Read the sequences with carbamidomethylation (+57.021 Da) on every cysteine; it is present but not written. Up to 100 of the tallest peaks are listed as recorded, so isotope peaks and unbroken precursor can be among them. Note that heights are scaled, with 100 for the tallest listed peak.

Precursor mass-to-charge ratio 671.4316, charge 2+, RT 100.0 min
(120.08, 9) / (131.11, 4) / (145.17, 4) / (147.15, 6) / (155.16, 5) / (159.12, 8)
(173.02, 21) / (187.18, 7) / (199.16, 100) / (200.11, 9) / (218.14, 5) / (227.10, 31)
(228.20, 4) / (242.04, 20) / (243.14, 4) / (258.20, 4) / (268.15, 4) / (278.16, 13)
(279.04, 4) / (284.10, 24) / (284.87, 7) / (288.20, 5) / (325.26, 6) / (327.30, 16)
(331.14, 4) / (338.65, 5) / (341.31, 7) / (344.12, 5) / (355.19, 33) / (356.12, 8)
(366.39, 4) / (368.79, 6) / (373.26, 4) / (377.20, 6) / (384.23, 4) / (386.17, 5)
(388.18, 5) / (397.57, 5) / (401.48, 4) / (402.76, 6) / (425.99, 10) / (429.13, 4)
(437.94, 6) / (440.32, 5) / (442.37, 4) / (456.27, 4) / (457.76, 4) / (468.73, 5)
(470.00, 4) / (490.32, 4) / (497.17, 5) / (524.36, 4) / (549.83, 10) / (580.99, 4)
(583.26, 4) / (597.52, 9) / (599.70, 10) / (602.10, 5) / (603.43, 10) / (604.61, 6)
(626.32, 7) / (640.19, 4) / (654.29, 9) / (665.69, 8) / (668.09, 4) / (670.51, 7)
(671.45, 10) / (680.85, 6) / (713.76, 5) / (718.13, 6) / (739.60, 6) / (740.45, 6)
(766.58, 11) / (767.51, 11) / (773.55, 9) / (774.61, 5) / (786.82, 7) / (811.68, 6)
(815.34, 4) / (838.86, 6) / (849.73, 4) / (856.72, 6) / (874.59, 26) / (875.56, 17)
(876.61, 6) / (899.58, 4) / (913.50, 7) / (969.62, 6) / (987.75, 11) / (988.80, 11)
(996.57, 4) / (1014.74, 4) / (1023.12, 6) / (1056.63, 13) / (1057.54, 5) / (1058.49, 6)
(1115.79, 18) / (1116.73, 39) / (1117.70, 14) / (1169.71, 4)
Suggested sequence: IIGALTGLLIVMK
ID confidence: confident, 99%
Runners-up: none in contention
Mods: none; Formula: C63H116N14O15S; Error: +1.6 ppm; Share of listed intensity explained: 40%; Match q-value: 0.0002; Neutral mass: 1340.849 Da; Order taken from the database: none
Peak identities: 147.15 is y1 +K | 278.16 is y2 +M | 377.20 is y3 +V | 490.32 is y4 +I | 603.43 is y5 +L | 773.55 is y7 +GL | 874.59 is y8 +T | 987.75 is y9 +L | 1115.79 is y11 +GA | 227.10 is b2 +II | 284.10 is b3 +G | 355.19 is b4 +A | 626.32 is b7 +LTG | 739.60 is b8 +L | 969.62 is y9-H2O | 199.16 is a2 | 327.30 is a4 | 440.32 is a5 | 356.12 is b4 13C | 774.61 is y7 13C | 875.56 is y8 13C

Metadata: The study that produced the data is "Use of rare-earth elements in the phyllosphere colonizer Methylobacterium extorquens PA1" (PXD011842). The origin of the sample is Methylorubrum extorquens PA1. Cells lysed in 8 M urea by sonication, reduced with TCEP, alkylated with iodoacetamide, trypsin-digested, C18-desalted; nanoLC on a 50 cm EASY-Spray C18 column, Orbitrap Fusion DDA top-speed with HCD and ion-trap MS2. Sample conditions: strain: PA1; material: bacterial cells. Digestion protease: trypsin. Precursors were fragmented using HCD; instrument: Orbitrap Fusion. Fragment m/z values are accurate only to about 0.5.